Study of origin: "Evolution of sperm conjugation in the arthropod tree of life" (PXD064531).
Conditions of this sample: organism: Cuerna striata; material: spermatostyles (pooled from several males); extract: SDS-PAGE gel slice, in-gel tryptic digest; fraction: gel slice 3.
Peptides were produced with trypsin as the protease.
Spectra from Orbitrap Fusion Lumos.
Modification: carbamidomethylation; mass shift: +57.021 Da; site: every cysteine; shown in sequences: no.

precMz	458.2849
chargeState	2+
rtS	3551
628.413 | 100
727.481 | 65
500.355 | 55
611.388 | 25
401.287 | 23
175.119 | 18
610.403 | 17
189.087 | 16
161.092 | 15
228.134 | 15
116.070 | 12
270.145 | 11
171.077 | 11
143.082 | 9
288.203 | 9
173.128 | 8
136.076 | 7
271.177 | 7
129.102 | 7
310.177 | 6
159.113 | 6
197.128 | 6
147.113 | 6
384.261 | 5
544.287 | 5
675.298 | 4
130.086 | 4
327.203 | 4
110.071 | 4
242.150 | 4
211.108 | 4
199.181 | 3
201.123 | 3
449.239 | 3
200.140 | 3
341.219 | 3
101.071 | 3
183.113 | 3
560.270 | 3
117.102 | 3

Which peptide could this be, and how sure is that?
STVQVLLR (99%)

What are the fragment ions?
628.413 = y5; 727.481 = y6; 500.355 = y4; 611.388 = y5-NH3; 401.287 = y3; 175.119 = y1; 189.087 = b2; 161.092 = a2; 228.134 = int. VQ; 270.145 = b3-H2O; 171.077 = b2-H2O; 288.203 = y2; 173.128 = int. TV-CO; 271.177 = y2-NH3; 384.261 = y3-NH3; 327.203 = int. VQV; 201.123 = int. TV; 200.140 = int. VQ-CO; 341.219 = int. QVL; 101.071 = imm Q; 183.113 = int. TV-H2O